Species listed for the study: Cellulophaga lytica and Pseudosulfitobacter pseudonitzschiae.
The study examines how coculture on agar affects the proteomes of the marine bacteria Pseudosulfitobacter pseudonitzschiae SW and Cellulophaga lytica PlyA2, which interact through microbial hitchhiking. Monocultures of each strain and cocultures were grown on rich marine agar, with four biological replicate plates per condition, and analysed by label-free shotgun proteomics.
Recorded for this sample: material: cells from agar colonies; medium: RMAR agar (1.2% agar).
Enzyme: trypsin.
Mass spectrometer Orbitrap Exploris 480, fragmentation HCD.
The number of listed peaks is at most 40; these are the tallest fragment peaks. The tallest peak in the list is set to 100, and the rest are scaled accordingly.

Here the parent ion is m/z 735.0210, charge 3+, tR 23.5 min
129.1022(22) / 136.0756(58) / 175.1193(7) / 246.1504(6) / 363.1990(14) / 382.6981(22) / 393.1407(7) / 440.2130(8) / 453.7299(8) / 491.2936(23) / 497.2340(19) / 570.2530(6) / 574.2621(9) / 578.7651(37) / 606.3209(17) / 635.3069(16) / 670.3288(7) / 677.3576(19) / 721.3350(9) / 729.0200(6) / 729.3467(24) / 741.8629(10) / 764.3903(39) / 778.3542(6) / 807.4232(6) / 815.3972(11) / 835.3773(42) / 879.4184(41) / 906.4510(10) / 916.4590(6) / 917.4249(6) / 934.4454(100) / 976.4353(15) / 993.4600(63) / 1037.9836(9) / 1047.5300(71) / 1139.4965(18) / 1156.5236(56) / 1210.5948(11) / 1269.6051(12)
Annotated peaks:
175.1193: y1+ +R
363.1990: y3+ +ST
491.2936: y4+ +K
246.1504: y4++
606.3209: y5+ +D
677.3576: y6+ +A
764.3903: y7+ +S
382.6981: y7++
879.4184: y8+ +D
440.2130: y8++
993.4600: y9+ +N
497.2340: y9++
1156.5236: y10+ +Y
578.7651: y10++
1269.6051: y11+ +I
635.3069: y11++
741.8629: y14++ +GGV
815.3972: y15++ +F
1037.9836: y19++
574.2621: b5+
721.3350: b6+ +F
778.3542: b7+ +G
835.3773: b8+ +G
934.4454: b9+ +V
1047.5300: b10+ +I
1210.5948: b11+ +Y
976.4353: y9-NH3+
1139.4965: y10-NH3+
570.2530: y10-NH3++
917.4249: b9-NH3+
906.4510: a9+
729.0200: prec-H2O+++
729.3467: prec-NH3+++
393.1407: int. YND
136.0756: immonium Y
Candidate sequences: {"KGEMQFGGVIYNDSADKSTR": "99%"}
Modified residues: none | Matched intensity: 94% | From protein: Methylcrotonoyl-CoA carboxylase (Celly_2700, F0RAF4) | Neutral mass: 2202.041 Da | Order not shown by the fragments: G2-Q5, S18-T19